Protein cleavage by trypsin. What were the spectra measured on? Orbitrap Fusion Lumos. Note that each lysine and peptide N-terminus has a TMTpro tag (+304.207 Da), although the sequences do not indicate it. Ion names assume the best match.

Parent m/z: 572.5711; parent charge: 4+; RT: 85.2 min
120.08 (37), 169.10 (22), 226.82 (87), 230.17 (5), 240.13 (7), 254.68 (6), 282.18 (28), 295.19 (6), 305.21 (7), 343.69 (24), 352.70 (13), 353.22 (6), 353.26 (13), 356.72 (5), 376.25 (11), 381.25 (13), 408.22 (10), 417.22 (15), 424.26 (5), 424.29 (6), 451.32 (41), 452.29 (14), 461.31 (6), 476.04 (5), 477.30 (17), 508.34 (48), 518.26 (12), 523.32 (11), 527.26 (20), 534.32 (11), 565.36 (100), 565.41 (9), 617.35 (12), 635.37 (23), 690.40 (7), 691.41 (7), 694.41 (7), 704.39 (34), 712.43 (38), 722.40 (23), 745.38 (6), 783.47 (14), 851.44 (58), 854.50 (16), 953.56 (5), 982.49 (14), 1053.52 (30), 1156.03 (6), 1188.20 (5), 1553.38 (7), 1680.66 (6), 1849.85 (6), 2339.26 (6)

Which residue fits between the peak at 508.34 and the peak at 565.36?
The step is 57.02; glycine (G) has residue mass 57.02 and matches it.

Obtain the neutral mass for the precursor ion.
The value is 2286.255 Da, the product of (m/z − 1.00728) and 4.

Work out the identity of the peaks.
451.32 -> y1, 508.34 -> y2, 254.68 -> y2^2, 565.36 -> y3, 712.43 -> y4, 356.72 -> y4^2, 783.47 -> y5, 854.50 -> y6, 953.56 -> y7, 376.25 -> b1, 477.30 -> b2, 534.32 -> b3, 635.37 -> b4, 722.40 -> b5, 851.44 -> b6, 982.49 -> b7, 1053.52 -> b8, 617.35 -> b4-18, 704.39 -> b5-18, 694.41 -> a5, 169.10 -> AP internal, 240.13 -> APA internal, 282.18 -> PAL internal, 353.22 -> APAL internal, 381.25 -> PALV internal, 452.29 -> PALVA internal, 523.32 -> PALVAA internal, 120.08 -> imm(F), 305.21 -> cleaved tag

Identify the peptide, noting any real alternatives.
ATGTSEMAPALVAAFGGK
Est. probability: 0.99

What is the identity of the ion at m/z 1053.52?
Ion b8 is the peak at m/z 1053.52: the first 8 residues (ATGTSEMA), charge 1+.

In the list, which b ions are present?
b1, b2, b3, b4, b5, b6, b7 and b8.